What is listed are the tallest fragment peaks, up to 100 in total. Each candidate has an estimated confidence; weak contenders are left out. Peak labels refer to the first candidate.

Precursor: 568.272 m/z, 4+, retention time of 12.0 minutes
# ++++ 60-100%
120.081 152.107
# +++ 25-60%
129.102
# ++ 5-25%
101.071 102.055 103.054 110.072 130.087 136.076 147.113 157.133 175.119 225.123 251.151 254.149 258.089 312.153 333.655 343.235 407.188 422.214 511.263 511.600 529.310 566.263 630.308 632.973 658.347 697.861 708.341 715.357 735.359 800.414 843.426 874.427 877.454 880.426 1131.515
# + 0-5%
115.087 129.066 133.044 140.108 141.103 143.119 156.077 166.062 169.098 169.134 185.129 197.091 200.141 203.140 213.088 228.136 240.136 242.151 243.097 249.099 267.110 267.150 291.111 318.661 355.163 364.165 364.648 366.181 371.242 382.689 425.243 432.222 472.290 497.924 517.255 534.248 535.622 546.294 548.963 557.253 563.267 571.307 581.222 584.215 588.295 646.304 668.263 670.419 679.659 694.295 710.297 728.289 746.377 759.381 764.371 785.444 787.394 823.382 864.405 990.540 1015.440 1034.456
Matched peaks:
- 175.119: y1
- 371.242: y2
- 472.290: y3
- 529.310: y4
- 658.347: y5
- 787.394: y6
- 874.427: y7
- 1034.456: y8
- 1131.515: y9
- 566.263: y9^2+
- 630.308: y10^2+
- 715.357: y12^2+
- 800.414: y14^2+
- 880.426: y15^2+
- 632.973: y16^3+
- 708.341: y18^3+
- 728.289: b6
- 364.648: b6^2+
- 228.136: y3-NH3^2+
- 557.253: y9-H2O^2+
- 364.165: int. PEH
- 694.295: int. PEHC(+57.02)GI
- 102.055: imm E
- 110.072: imm H
- 120.081: imm F
- 133.044: imm C(cam)
Rank 1: FPEHC(+57.02)GIGIKPC(+57.02)SEEGTK(+68.03)R
How sure: high
Competing matches: none in contention
Molecular formula: C97H152N28O31S2
Protein match: Isocitrate dehydrogenase [NADP] (icd, P08200)
Species: Escherichia coli
Stretches of unproven order: P2-E3, G8-I9

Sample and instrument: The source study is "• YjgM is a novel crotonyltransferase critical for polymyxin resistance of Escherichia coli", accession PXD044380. The specimen is from Escherichia coli. The sample: material: whole-cell protein; genotype: wild type; extract: crotonyl-lysine peptide enrichment. Protease: trypsin. Fragment spectra were generated by HCD and measured on Q Exactive.